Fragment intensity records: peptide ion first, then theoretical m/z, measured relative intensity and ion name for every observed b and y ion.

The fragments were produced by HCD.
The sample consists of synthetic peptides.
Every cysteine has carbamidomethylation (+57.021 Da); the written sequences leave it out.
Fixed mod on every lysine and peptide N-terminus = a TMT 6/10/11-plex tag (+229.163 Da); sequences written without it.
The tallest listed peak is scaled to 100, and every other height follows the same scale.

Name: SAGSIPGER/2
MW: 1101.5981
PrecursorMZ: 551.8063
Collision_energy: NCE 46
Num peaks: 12
175.119 84 y1
317.202 16 b1
361.183 4 y3
388.239 10 b2
445.261 25 b3
458.236 34 y4
532.293 100 b4
571.320 6 y5
645.377 20 b5
658.352 3 y6
715.373 5 y7
786.410 9 y8

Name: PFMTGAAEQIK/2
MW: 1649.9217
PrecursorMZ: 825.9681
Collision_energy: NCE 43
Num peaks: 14
376.276 100 y1
474.291 77 b2
489.360 35 y2
605.332 43 b3
617.418 39 y3
706.380 25 b4
763.401 41 b5
817.498 20 y5
834.438 49 b6
905.475 35 b7
945.557 24 y7
1034.518 35 b8
1046.604 21 y8
1162.576 21 b9

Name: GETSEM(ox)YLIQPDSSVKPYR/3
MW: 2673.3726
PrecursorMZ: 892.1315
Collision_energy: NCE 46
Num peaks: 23
175.119 27 y1
287.192 14 b1
338.182 2 y2
396.750 2 y4++
416.234 35 b2
435.235 28 y3
446.284 1 y5++
489.800 1 y6++
517.282 33 b3
533.316 15 y7++
604.314 36 b4
639.356 7 y9++
733.357 100 b5
792.493 4 y4
880.392 23 b6
891.561 3 y5
978.593 2 y6
1043.455 6 b7
1065.625 18 y7
1120.580 2 b16++
1156.539 1 b8
1180.652 2 y8
1277.705 12 y9